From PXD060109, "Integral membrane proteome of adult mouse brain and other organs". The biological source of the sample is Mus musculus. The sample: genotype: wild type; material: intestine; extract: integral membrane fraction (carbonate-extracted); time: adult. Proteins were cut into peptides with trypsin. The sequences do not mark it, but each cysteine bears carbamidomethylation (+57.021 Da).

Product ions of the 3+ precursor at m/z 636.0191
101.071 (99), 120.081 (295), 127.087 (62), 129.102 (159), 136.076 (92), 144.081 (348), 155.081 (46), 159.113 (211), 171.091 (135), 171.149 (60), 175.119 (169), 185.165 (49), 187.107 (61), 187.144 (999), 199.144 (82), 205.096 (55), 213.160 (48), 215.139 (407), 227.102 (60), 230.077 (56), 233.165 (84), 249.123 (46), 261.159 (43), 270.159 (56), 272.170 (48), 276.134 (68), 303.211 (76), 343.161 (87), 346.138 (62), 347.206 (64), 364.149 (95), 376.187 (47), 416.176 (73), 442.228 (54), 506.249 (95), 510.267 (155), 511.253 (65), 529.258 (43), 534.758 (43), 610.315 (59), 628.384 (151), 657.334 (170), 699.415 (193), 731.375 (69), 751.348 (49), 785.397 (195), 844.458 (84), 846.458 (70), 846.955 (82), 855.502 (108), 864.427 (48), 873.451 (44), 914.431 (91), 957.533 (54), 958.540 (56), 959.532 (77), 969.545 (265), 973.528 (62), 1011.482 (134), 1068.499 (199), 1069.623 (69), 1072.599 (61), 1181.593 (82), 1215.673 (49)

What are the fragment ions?
187.14 a2 | 215.14 b2 | 120.08 imm. F | 969.55 y9 | 699.42 y6 | 175.12 y1 | 628.38 y5 | 855.50 y8 | 364.15 int. FDT | 846.96 y15 2+ isotope | 303.21 y2 | 846.46 y15 2+ | 346.14 int. FDT-H2O | 1215.67 y11 | 376.19 int. LFD

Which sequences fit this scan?
1) TILFDTFVNGVAPVEKR - 0.99

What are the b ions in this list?
b2.